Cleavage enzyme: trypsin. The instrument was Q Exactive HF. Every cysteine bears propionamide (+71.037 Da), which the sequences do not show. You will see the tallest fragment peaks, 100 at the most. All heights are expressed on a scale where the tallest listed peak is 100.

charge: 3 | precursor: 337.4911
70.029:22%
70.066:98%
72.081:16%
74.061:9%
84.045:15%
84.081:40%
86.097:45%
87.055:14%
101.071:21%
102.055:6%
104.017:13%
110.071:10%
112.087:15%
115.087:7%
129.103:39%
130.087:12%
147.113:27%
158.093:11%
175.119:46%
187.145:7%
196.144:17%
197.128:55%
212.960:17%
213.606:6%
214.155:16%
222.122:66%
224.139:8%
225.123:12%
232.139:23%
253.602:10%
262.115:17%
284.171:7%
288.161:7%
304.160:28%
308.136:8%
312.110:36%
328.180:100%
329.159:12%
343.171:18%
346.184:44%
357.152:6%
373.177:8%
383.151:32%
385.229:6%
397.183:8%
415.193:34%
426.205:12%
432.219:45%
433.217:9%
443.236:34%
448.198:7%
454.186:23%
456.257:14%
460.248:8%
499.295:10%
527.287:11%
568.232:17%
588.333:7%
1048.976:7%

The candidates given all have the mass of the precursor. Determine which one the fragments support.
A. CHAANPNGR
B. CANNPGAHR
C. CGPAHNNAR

CHAANPNGR, listed as A. b and y ions matched to peaks: 9 for A, 1 for B and 1 for C.

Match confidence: 0.99
Ion assignments:
175.119,y1
232.139,y2
346.184,y3
443.236,y4
222.122,y4 2+
312.110,b2
383.151,b3
454.186,b4
568.232,b5
158.093,y1-NH3
329.159,y3-NH3
426.205,y4-NH3
213.606,y4-NH3 2+
397.183,int(ANPN)
70.066,imm P
87.055,imm N
110.071,imm H
112.087,imm R-NH3